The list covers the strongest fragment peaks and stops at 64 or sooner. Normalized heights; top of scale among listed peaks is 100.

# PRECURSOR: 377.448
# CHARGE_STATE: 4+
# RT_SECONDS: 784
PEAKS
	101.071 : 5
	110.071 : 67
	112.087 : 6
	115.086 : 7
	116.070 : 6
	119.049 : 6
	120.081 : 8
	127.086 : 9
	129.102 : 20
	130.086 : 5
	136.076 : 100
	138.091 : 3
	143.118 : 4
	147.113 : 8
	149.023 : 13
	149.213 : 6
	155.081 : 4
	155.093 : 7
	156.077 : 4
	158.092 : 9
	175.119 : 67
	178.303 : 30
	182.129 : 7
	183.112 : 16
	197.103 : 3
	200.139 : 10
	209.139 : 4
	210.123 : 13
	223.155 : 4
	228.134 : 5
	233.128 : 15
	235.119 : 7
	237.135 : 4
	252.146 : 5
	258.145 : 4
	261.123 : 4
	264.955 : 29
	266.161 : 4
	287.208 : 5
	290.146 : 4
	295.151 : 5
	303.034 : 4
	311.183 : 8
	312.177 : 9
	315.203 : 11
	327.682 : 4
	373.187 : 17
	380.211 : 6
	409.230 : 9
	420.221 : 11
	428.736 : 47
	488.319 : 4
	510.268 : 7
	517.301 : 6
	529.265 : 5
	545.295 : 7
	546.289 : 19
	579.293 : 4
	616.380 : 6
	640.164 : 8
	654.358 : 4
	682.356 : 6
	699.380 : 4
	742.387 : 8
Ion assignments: 175.119 = y1; 312.177 = y2; 546.289 = y4; 380.211 = y6 2+; 428.736 = y7 2+; 510.268 = y8 2+; 228.134 = b2; 158.092 = y1-NH3; 295.151 = y2-NH3; 529.265 = y4-NH3; 742.387 = y6-NH3; 420.221 = y7-NH3 2+; 210.123 = b2-H2O; 101.071 = a1; 200.139 = a2; 127.086 = internal PG-CO; 155.081 = internal PG; 233.128 = internal YP-CO; 235.119 = internal PH; 261.123 = internal YP; 311.183 = internal PGR; 545.295 = internal PGRPH; 682.356 = internal PGRPHH; 110.071 = imm. H; 112.087 = imm. R-NH3; 136.076 = imm. Y
First choice: QVYPYPGRPHHR
Conf.: very strong
Molecular formula: C69H99N23O16
Theoretical neutral mass: 1505.7640 Da
Explained intensity: 61%
Order not shown by the fragments: Q1-V2, Y3-P4, G7-R8, P9-H10

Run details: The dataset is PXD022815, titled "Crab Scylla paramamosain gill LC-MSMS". In terms of species, the sample is from Scylla paramamosain. The protein sample was treated with trypsin for digestion. Fragmentation by HCD; spectra measured on Orbitrap Fusion Lumos.